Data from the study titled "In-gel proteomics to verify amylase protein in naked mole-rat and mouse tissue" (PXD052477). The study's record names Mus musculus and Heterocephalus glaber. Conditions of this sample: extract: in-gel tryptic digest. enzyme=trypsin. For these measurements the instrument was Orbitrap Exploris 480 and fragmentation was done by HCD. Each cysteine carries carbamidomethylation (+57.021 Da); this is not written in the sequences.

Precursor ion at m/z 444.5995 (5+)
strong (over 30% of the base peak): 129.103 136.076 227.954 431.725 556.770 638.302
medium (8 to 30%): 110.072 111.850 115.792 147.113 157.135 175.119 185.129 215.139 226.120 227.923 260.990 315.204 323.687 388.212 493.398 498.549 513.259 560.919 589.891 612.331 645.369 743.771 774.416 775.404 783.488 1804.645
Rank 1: DKM(ox)MNGNHYSYSESRVER, toss-up; DKMM(ox)NGNHYSYSESRVER, toss-up
Localization is not certain.
From protein: Parkinson disease protein 7 homolog (Park7, G5C551)
Organism: Heterocephalus glaber
Observed mass: 2217.961 Da
Fragment annotation for the leading candidate:
imm. H: 110.07
imm. Y: 136.08
y1: 175.12
b2-H2O: 226.12
y5++: 323.69
y6++: 388.21
y7++: 431.73
y8++: 513.26
y9++: 556.77
y10++: 638.30
y6: 775.40